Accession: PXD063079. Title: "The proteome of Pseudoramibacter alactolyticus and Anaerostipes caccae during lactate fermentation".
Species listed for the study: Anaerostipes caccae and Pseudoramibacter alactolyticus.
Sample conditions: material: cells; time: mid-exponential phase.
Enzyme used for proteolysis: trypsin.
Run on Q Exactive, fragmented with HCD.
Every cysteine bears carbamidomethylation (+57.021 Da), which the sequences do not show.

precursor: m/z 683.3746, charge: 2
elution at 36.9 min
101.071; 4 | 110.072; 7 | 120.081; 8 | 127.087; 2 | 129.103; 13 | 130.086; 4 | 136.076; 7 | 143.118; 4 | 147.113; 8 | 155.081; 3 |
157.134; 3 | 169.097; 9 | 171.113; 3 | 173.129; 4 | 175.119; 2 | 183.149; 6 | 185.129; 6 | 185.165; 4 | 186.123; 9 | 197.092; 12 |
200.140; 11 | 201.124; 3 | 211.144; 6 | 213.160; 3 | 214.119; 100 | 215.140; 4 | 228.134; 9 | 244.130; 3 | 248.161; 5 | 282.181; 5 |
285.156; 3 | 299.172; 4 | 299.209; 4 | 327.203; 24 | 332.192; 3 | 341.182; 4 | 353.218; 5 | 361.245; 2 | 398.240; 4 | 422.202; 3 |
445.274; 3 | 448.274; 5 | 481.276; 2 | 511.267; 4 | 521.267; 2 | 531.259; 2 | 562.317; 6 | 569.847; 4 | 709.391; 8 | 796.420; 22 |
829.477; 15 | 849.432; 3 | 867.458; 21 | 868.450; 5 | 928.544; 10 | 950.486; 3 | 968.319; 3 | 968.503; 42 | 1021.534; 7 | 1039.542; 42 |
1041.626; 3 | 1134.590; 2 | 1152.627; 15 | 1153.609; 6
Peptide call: VNIATASFNSLTK
Match probability: 99%
Monoisotopic mass: 1364.7300 Da; Matched intensity: 75%; Bond coverage: 11 of 12; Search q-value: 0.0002; Protein: Ketose-bisphosphate aldolase (ANACAC_00466, B0MA91); Protein's organism: Anaerostipes caccae; Observed mass: 1364.735 Da
Matched peaks:
101.071; 4 = unknown | 110.072; 7 = unknown | 120.081; 8 = immonium F | 127.087; 2 = unknown | 129.103; 13 = y1-H2O | 130.086; 4 = y1-NH3 | 136.076; 7 = unknown | 143.118; 4 = unknown | 147.113; 8 = y1 | 155.081; 3 = unknown |
157.134; 3 = IA-CO internal | 169.097; 9 = unknown | 171.113; 3 = unknown | 173.129; 4 = SL-CO internal | 175.119; 2 = unknown | 183.149; 6 = unknown | 185.129; 6 = IA internal | 185.165; 4 = unknown | 186.123; 9 = a2 | 197.092; 12 = b2-NH3 |
200.140; 11 = NI-CO internal | 201.124; 3 = SL internal | 211.144; 6 = unknown | 213.160; 3 = unknown | 214.119; 100 = b2 | 215.140; 4 = LT internal | 228.134; 9 = NI internal | 244.130; 3 = ATA internal | 248.161; 5 = y2 | 282.181; 5 = unknown |
285.156; 3 = unknown | 299.172; 4 = NIA internal | 299.209; 4 = a3 | 327.203; 24 = b3 | 332.192; 3 = unknown | 341.182; 4 = unknown | 353.218; 5 = unknown | 361.245; 2 = y3 | 398.240; 4 = b4 | 422.202; 3 = unknown |
445.274; 3 = unknown | 448.274; 5 = y4 | 481.276; 2 = b5-H2O | 511.267; 4 = y10-H2O++ | 521.267; 2 = unknown | 531.259; 2 = unknown | 562.317; 6 = y5 | 569.847; 4 = unknown | 709.391; 8 = y6 | 796.420; 22 = y7 |
829.477; 15 = unknown | 849.432; 3 = unknown | 867.458; 21 = y8 | 868.450; 5 = unknown | 928.544; 10 = unknown | 950.486; 3 = y9-H2O | 968.319; 3 = unknown | 968.503; 42 = y9 | 1021.534; 7 = y10-H2O | 1039.542; 42 = y10 |
1041.626; 3 = unknown | 1134.590; 2 = unknown | 1152.627; 15 = y11 | 1153.609; 6 = unknown
Probably mixed in: GGNPLVGEVVIGGAK, 2+, precursor 683.89. Ions: y4 332.192, y5 445.274, y9 829.477, y10 928.544, y11 1041.626